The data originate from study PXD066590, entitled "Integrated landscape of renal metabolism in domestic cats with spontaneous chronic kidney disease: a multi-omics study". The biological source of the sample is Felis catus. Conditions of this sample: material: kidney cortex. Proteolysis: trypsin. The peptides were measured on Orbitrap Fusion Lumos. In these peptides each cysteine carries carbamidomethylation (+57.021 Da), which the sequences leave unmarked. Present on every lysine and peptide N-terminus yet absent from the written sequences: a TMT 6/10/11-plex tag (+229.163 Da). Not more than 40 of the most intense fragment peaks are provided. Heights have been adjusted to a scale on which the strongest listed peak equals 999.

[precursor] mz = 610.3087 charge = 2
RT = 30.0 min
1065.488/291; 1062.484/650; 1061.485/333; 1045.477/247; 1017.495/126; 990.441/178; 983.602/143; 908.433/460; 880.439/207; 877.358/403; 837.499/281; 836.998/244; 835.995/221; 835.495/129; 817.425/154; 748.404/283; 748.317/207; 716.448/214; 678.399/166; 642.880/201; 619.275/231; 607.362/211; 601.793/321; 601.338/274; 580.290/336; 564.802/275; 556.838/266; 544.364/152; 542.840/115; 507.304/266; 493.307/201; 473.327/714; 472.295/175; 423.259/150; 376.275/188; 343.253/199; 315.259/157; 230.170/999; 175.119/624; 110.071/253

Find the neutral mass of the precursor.
(m/z − 1.00728) × 2 = 1218.603 Da.

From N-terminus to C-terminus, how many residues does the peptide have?
7 residues in total.

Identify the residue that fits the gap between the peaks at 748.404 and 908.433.
Peak-to-peak difference 160.029; matches cysteine (C) with carbamidomethylation, residue mass 160.031.

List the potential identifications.
IEEFCHR
P(correct): 99%

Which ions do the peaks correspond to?
immonium H: 110.071
y1: 175.119
intact tag: 230.170
a1: 315.259
b1: 343.253
b2: 472.295
b3: 601.338
prec-NH3++: 601.793
y4: 619.275
y5: 748.317
b4: 748.404
y6: 877.358
a5: 880.439
b5: 908.433